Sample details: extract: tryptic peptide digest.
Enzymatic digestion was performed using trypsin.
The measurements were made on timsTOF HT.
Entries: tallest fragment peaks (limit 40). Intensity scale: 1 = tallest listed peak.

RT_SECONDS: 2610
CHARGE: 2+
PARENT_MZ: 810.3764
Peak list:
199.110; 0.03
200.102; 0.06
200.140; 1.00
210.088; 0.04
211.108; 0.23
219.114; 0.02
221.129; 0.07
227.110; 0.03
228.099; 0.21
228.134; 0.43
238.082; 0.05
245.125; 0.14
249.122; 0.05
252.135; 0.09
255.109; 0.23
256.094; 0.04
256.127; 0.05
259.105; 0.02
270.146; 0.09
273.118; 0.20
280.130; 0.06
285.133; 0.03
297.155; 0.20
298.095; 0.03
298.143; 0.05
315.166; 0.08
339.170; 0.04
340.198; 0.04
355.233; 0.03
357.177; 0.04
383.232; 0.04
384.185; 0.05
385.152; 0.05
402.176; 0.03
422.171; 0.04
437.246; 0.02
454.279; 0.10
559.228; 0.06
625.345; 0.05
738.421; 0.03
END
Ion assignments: {"y(3)+ +C[Carbamidomethyl]DK": 422.171, "y(4)+ +H": 559.228, "b(2)+ +[Carbamidomethyl]-NT": 273.118, "b(2)-H2O+": 255.109, "b(2)-NH3+": 256.094, "b(3)-H2O+": 402.176, "a(2)+": 245.125}
Putative peptide: [Carbamidomethyl]-NTFAQLSELHC[Carbamidomethyl]DK
ID confidence: possible, 40%
Measured neutral mass: 1618.738 Da